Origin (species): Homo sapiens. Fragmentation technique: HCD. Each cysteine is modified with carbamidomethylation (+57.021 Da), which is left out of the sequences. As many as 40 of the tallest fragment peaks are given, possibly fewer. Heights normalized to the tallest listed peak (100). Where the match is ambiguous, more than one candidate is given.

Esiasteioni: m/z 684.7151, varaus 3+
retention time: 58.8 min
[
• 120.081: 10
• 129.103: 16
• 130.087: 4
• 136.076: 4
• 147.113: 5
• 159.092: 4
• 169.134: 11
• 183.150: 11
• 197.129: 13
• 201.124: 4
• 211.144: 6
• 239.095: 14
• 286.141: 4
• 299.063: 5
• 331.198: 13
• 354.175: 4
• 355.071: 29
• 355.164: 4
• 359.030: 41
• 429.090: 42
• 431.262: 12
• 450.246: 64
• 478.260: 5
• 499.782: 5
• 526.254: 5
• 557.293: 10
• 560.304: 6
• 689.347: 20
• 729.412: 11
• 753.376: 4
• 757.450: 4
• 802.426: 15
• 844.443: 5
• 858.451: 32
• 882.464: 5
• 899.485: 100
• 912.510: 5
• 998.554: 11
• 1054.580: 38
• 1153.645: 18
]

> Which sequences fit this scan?
- KLMLGWEPVVPLEEGLNK	0.99

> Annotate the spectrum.
y1: 147.113
y4: 431.262
y5: 560.304
y6: 689.347
y7: 802.426
y8: 899.485
y8^2: 450.246
y9: 998.554
y9^2: 499.782
b6: 729.412
b7: 858.451
b8^2: 478.260
b9: 1054.580
b10: 1153.645
y1-H2O: 129.103
y1-NH3: 130.087
y8-NH3: 882.464
int. PV-CO: 169.134
int. PL-CO: 183.150
int. PV: 197.129
int. PL: 211.144
int. PLEEG: 526.254
Imm-W: 159.092

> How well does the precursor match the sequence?
The computed m/z is 684.7115; the error is therefore +5.3 ppm.

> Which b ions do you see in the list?
b6, b7, b8, b9 and b10.